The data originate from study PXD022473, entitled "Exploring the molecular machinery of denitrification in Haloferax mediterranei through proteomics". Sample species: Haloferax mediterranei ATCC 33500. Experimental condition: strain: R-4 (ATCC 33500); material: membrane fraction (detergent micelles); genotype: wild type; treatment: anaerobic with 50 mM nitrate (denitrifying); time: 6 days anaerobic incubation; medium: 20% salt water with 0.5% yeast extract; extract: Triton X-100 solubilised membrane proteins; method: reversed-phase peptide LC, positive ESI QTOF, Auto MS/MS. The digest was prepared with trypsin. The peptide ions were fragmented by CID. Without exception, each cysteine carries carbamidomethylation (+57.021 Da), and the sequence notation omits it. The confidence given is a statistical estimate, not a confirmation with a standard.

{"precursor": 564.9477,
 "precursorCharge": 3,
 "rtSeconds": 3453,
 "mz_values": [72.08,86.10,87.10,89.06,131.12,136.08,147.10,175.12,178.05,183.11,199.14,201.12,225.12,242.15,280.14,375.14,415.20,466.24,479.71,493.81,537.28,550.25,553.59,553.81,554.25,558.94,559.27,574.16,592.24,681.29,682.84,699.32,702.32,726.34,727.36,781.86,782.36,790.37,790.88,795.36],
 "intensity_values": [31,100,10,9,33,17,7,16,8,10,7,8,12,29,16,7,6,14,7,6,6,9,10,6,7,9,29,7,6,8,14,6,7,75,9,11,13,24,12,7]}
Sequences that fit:
1. LQSEYVSEGIVQYR with a sodium ion in place of a proton (+21.982 Da); the site is not settled 35%
Measured neutral mass: 1691.821 Da
What each peak is: {"immonium V": 72.08, "immonium L/I": 86.10, "immonium Y": 136.08, "y1": 175.12, "b2-NH3": 225.12, "b2": 242.15, "y3": 466.24, "parent-H2O(3+)": 558.94, "parent-NH3(3+)": 559.27, "y11(2+)": 682.84, "y12(2+)": 726.34, "y13-NH3(2+)": 781.86, "y13-NH3(2+) iso1": 782.36, "y13(2+)": 790.37}